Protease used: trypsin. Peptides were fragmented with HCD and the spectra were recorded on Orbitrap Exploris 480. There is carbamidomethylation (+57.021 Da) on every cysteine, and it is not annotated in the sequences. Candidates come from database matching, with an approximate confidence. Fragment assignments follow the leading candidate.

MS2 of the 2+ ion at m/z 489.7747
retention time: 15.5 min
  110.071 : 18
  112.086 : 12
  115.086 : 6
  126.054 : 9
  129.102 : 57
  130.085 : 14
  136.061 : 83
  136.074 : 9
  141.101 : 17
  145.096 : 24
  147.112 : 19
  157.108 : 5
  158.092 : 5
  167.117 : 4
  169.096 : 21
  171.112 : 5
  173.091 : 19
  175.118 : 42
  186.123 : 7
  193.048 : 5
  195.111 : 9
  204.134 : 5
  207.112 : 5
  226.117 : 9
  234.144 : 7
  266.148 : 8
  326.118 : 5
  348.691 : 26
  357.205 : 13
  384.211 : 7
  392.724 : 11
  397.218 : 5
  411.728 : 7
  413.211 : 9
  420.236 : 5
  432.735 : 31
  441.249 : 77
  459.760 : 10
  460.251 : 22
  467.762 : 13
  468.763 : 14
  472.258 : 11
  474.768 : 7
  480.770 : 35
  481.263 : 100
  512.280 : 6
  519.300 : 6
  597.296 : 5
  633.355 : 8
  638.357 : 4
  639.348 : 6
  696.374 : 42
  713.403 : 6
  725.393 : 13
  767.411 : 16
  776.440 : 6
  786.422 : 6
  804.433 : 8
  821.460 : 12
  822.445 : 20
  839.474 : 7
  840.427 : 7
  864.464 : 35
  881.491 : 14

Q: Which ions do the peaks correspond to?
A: [(175.118, "y1"), (460.251, "y4"), (713.403, "y6"), (357.205, "y6^2"), (392.724, "y7^2"), (881.491, "y8"), (441.249, "y8^2"), (195.111, "b2"), (266.148, "b3"), (519.300, "b5"), (804.433, "b8"), (157.108, "y1-H2O"), (158.092, "y1-NH3"), (696.374, "y6-NH3"), (348.691, "y6-NH3^2"), (767.411, "y7-NH3"), (384.211, "y7-NH3^2"), (864.464, "y8-NH3"), (432.735, "y8-NH3^2"), (786.422, "b8-H2O"), (167.117, "a2"), (776.440, "a8"), (480.770, "prec-H2O^2"), (481.263, "prec-NH3^2"), (141.101, "PA-CO internal"), (169.096, "PA internal"), (112.086, "Imm-R-NH3")]

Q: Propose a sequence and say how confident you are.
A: PPAPRPTSR (confidence 0.98)

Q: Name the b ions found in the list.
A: b2, b3, b5 and b8.

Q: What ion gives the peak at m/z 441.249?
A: The signal at m/z 441.249 corresponds to y8^2, namely the last 8 residues (PAPRPTSR), charge 2+.